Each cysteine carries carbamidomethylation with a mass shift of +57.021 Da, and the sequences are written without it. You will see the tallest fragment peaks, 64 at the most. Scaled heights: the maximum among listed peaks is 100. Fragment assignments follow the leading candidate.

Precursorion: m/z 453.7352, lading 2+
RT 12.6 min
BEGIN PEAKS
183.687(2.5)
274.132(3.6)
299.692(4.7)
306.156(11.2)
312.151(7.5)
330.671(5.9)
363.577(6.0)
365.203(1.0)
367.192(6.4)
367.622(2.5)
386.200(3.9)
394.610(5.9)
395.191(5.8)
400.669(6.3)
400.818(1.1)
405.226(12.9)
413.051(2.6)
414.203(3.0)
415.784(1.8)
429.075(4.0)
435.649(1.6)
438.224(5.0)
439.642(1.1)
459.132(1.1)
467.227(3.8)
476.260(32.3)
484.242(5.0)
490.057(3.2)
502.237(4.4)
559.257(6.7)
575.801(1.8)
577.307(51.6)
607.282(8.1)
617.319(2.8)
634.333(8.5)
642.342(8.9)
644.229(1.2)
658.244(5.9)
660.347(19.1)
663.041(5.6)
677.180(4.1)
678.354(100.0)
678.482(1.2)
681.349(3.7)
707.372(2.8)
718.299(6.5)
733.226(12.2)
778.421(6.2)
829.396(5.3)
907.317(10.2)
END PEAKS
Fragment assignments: y2 +MR = 306.156, y3 +V = 405.226, y4 +A = 476.260, y5 +T = 577.307, y6 +T = 678.354, y6-H2O = 660.347, b3-H2O = 312.151
Putative peptide: EVTTAVMR (0.99)
PTMs: none | Error: -9.0 ppm | Bond coverage: 5 of 7 | Source protein: aldehyde dehydrogenase (NAD(+)) (PDIGIT_LOCUS2036, A0A9W4U4B3) | Residues: 86-93 | Taxon: Periconia digitata

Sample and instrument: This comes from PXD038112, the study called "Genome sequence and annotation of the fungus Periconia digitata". Organism(s): Periconia digitata. Conditions of this sample: strain: Y3 (CNCM I-4278); material: mycelium. The digest was prepared with trypsin. What were the spectra measured on? timsTOF Pro.